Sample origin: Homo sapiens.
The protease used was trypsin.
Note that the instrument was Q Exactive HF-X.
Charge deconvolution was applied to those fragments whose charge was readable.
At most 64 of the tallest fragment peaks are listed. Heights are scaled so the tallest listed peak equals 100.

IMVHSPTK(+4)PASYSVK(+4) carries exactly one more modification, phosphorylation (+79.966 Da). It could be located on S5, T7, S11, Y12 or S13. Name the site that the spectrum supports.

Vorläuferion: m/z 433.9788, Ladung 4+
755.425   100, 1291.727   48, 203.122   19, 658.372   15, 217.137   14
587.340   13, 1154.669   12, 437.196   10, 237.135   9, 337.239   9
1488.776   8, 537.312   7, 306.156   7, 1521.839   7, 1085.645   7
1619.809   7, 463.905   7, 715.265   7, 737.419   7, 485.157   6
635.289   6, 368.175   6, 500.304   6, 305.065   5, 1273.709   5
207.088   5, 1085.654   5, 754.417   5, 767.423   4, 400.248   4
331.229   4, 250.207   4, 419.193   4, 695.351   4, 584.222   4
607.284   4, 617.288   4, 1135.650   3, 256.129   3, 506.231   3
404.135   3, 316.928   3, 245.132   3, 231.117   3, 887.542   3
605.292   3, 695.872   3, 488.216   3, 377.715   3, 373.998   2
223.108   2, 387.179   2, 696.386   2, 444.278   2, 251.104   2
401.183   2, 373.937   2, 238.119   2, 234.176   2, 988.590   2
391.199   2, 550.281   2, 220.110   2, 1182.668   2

The answer is S5, corresponding to IMVHS(ph)PTK(+4)PASYSVK(+4). When tested against y9 at 988.590 and y10 at 1085.645, the placement at S5 holds and the placement at T7 does not. On the basis of y5 at 587.340, y6 at 658.372 and y7 at 755.425, the site that fits is S5, not S11. Putting the modification on S5 matches y5 at 587.340, y6 at 658.372 and y7 at 755.425; putting it on Y12 does not.

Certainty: 99%
Annotated peaks: MV-28 internal at 203.122, a2 at 217.137, SY-28 internal at 223.108, MV internal at 231.117, TK(+4) internal at 234.176, VH internal at 237.135, PAS-18 internal at 238.119, b2 at 245.132, y2 at 250.207, SY internal at 251.104, PAS internal at 256.129, HS(ph) internal at 305.065, PTK(+4) internal at 331.229, y3 at 337.239, MVH internal at 368.175, VHS(ph) internal at 404.135, PASY internal at 419.193, y8(2+) at 444.278, y12(3+) at 463.905, y4 at 500.304, b5-98 at 550.281, y5 at 587.340, PASYSV internal at 605.292, y6 at 658.372, y12(2+) at 695.351, y7-18 at 737.419, y7 at 755.425, y8 at 887.542, y9 at 988.590, y10 at 1085.645, y11-98 at 1154.669, y12-98 at 1291.727, y13 at 1488.776, y14-98 at 1521.839, y14 at 1619.809